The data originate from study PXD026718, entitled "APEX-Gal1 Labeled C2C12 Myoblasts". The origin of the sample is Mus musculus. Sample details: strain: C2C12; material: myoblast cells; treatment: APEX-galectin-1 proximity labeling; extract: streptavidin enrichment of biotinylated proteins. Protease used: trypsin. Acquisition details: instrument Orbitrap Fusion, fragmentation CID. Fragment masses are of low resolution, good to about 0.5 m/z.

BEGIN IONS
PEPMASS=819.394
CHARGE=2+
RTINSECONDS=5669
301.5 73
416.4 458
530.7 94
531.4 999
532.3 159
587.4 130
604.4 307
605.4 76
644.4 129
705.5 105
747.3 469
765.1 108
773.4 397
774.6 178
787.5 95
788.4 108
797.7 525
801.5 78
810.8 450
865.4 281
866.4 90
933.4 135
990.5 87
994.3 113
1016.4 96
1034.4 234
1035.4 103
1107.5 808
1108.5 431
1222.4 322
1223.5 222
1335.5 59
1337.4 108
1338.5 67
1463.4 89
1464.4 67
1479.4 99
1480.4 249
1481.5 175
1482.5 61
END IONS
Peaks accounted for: 301.5 -> b1+, 416.4 -> b2+, 531.4 -> b3+, 532.3 -> b3+ iso1, 587.4 -> y5-NH3+, 604.4 -> y5+, 605.4 -> y5+ iso1, 644.4 -> b4+, 705.5 -> y6+, 773.4 -> b5+, 774.6 -> b5+ iso1, 810.8 -> precursor-H2O++, 865.4 -> y7+, 866.4 -> y7+ iso1, 933.4 -> b6+, 994.3 -> y8+, 1016.4 -> b7-H2O+, 1034.4 -> b7+, 1035.4 -> b7+ iso1, 1107.5 -> y9+, 1108.5 -> y9+ iso1, 1222.4 -> y10+, 1223.5 -> y10+ iso1, 1335.5 -> b10+, 1337.4 -> y11+, 1338.5 -> y11+ iso1, 1463.4 -> b11+, 1464.4 -> b11+ iso1
Sequences that fit:
- [+229.1629]-ADDLEC[+57.0215]TPGFQR: 0.99
PTMs: a TMT 6/10/11-plex tag on the N-terminus and carbamidomethylation on C6; Chemical formula: C66[13C]4H109N18[15N]O24S; Calculated monoisotopic mass: 1636.7718 Da; Backbone bonds with an ion: 9 of 11; Cleavage: one end was not made by the enzyme; Order taken from the database: P8-F10